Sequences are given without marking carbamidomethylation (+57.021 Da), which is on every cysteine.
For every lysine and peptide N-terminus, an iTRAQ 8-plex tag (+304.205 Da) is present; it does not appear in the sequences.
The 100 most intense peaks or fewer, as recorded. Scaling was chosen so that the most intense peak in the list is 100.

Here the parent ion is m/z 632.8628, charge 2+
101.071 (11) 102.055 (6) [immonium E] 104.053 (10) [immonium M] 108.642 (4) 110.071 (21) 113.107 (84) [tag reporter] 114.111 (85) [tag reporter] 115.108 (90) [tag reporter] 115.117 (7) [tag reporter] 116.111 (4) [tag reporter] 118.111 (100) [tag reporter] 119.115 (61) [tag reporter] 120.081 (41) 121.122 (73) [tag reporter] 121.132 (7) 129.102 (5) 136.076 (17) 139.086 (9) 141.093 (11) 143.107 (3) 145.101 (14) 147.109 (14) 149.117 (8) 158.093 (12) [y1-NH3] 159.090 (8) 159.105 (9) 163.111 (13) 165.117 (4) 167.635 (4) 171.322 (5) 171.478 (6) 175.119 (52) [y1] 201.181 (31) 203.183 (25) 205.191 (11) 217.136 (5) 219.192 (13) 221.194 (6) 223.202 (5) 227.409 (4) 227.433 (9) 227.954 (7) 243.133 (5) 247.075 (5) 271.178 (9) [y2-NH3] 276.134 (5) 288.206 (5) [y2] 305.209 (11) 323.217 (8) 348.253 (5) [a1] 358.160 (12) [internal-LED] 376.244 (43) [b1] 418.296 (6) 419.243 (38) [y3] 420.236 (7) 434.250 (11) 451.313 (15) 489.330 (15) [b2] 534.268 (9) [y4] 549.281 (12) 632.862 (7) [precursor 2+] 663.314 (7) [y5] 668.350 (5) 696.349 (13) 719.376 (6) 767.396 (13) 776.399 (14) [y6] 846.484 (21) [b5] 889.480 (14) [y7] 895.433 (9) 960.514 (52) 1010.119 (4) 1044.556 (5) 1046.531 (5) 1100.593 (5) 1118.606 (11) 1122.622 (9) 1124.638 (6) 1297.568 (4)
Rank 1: AILEDMLR (99%)
Modified residues: only the fixed ones; Molecular formula: C48[13C]7H97N14[15N]O16S; Calculated mass: 1263.7164 Da; Neutral mass: 1263.711 Da; Stretches of unproven order: none

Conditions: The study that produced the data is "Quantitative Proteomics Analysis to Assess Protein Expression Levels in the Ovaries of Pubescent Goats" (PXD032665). The analysed material came from Capra hircus. Conditions of this sample: strain: Anhui white goat; material: ovary; itraq mix: prepubertal and pubertal ovaries. enzyme=trypsin. Mass spectrometer: Q Exactive HF.